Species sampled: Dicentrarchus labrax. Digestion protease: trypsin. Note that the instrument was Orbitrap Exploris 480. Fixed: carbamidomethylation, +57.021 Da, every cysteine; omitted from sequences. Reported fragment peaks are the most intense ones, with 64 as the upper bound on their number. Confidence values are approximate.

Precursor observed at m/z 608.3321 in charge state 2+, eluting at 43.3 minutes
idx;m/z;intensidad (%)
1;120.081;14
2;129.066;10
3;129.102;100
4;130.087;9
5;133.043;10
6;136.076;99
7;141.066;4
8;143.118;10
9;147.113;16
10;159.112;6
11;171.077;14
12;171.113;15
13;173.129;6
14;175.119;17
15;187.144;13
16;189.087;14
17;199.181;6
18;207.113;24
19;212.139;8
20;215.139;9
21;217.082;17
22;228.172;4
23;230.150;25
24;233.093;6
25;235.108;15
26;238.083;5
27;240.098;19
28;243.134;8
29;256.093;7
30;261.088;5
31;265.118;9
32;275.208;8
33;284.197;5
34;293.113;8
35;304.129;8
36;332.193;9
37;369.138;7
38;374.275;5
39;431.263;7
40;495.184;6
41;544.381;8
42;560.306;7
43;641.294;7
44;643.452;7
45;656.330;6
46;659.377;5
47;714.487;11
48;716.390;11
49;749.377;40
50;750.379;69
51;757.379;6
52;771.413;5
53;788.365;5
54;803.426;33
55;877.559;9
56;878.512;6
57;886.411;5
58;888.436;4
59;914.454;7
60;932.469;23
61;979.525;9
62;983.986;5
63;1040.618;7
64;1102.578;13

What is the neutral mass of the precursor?
M = (m/z − 1.00728) × 2 = 1214.650 Da.

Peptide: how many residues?
Number of residues: 12.

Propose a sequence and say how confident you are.
LGLESGVEVGQK
Confidence: confident, 99%

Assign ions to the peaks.
y1-H2O at 129.102, y1-NH3 at 130.087, a2 at 143.118, y1 at 147.113, b2 at 171.113, b3 at 284.197, y3 at 332.193, y4 at 431.263, y5 at 560.306, y6 at 659.377, y7 at 716.390, y8 at 803.426, y9-H2O at 914.454, y9 at 932.469, y11 at 1102.578

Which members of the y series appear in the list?
y1, y3, y4, y5, y6, y7, y8, y9 and y11.

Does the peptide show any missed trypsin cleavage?
It has none.

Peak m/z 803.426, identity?
That's y8 at m/z 803.426, in other words the last 8 residues (SGVEVGQK), charge 1+.

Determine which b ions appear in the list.
b2 and b3.